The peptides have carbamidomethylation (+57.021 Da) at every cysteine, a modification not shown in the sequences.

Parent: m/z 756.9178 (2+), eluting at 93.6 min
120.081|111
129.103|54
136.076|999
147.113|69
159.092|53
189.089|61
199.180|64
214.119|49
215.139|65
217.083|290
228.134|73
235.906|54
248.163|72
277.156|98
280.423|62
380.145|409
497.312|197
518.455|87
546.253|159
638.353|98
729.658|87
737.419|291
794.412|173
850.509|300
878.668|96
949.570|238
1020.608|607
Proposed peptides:
1) SEYLAVLVNYITK | 99%
Mods: none | Monoisotopic mass: 1511.8235 Da | Share of listed intensity explained: 79% | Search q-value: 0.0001 | Protein: Dynamin homologue (dyn, Q6KF55) | Observed mass: 1511.821 Da
Peak annotations:
129.103 → y1-H2O+
136.076 → imm(Y)
147.113 → y1+
189.089 → a2+
214.119 → internal-VN
215.139 → internal-IT
217.083 → b2+
248.163 → y2+
277.156 → internal-YL
380.145 → b3+
546.253 → b5-H2O+
638.353 → y5+
737.419 → y6+
850.509 → y7+
949.570 → y8+
1020.608 → y9+

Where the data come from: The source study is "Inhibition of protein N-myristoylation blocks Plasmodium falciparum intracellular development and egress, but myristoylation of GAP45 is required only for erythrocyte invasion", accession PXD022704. Source organism: Plasmodium falciparum 3D7. The study tests how inhibiting N-myristoyltransferase with IMP-1002 during schizogony affects protein myristoylation in synchronized blood-stage Plasmodium falciparum. Parasites were metabolically labelled with the myristic acid analogue YnMyr for 11 hours (34 to 45 hours post-invasion) in the presence of IMP-1002 or DMSO. Labelled proteins were click-tagged, enriched on neutravidin and quantified label-free, with 3 biological replicates each injected 3 times. Sample conditions: strain: 3D7; material: schizont-stage parasites (saponin-lysed infected erythrocytes); treatment: vehicle (DMSO); time: 11 hours labelling, 34 to 45 hours post-invasion; medium: RPMI 1640 with Albumax II; extract: YnMyr-labelled proteins, neutravidin enriched. Proteins were digested with trypsin. Data were collected on Q Exactive.